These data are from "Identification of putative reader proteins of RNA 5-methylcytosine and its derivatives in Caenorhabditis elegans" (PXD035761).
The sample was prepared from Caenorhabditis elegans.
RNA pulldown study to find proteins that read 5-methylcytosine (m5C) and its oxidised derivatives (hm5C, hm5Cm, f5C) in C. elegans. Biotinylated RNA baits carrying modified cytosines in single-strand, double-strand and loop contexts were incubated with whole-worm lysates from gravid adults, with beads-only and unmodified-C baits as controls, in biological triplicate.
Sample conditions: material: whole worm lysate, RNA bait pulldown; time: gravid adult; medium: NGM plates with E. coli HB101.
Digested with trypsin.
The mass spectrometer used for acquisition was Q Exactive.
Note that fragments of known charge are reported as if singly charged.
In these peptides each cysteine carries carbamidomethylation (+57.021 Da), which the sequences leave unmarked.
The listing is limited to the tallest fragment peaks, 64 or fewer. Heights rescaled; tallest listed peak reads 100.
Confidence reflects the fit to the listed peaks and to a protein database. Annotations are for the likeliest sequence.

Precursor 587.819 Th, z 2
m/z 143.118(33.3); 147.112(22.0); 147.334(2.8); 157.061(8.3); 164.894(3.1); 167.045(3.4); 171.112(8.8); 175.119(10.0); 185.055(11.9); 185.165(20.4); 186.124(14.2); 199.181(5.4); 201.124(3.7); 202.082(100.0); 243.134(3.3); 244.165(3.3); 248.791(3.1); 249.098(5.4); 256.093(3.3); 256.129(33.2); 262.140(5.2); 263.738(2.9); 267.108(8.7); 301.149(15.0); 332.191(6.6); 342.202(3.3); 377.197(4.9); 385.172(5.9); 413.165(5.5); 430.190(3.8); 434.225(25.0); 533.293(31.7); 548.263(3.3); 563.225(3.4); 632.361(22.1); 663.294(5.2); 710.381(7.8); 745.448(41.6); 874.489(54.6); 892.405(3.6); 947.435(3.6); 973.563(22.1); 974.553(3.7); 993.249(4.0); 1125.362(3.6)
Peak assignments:
- b2, 202.08
- y8, 874.49
- y7, 745.45
- y5, 533.29
- y4, 434.23
- y9, 973.56
- y6, 632.36
- y1, 147.11
- b3, 301.15
- b2-NH3, 185.06
- b4-NH3, 413.17
- y3, 377.20
- b4, 430.19
- internal EL, 243.13
- internal VEL, 342.20
Candidate sequences:
1. SNVELVVGTEK | 99%
Share of listed intensity explained: 62% | Cleavages seen: 8 of 10 | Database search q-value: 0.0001 | Source protein: Kettin homolog (ketn-1, V6CLP5) | Residues: 1414-1424 | Residues whose order the peaks leave open: S1-N2, T9-E10